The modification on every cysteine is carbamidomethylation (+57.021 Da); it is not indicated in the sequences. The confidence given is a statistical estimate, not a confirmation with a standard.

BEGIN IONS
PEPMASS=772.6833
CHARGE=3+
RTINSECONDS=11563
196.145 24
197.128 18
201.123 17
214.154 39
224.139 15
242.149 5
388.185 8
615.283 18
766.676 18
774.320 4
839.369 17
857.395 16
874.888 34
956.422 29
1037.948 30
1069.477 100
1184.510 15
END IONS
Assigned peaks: y6+ = 857.395; y8+ = 1069.477; y9+ = 1184.510; y13++ = 839.369; y14++ = 874.888; y15++ = 956.422; y16++ = 1037.948; b2+ = 242.149; y12-NH3++ = 774.320; b2-H2O+ = 224.139; b3-NH3+ = 388.185; b10-H2O++ = 615.283; a2+ = 214.154; parent-H2O+++ = 766.676
Top hit: QLYYALQDHDPDFQEMFR
Chance of being right: 90%
Alternative assignments: none in contention
Modified residues: none; Molecular formula: C105H146N26O32S; Mass error: -1.6 ppm; Intensity explained: 85%; Cleavages seen: 7 of 17; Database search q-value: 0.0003; From protein: endopeptidase La (PP_0680, Q88Q18); Residues: 425-442; Organism: Pseudomonas putida; Observed mass: 2315.028 Da

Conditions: Sample species: Pseudomonas putida KT2440. Sample conditions: strain: PaW85 (KT2440 isogenic); material: whole cells; genotype: truA deletion; medium: M9 glucose + casamino acids; time: mid-log phase. Cleaved with trypsin. Acquired on LTQ Orbitrap XL.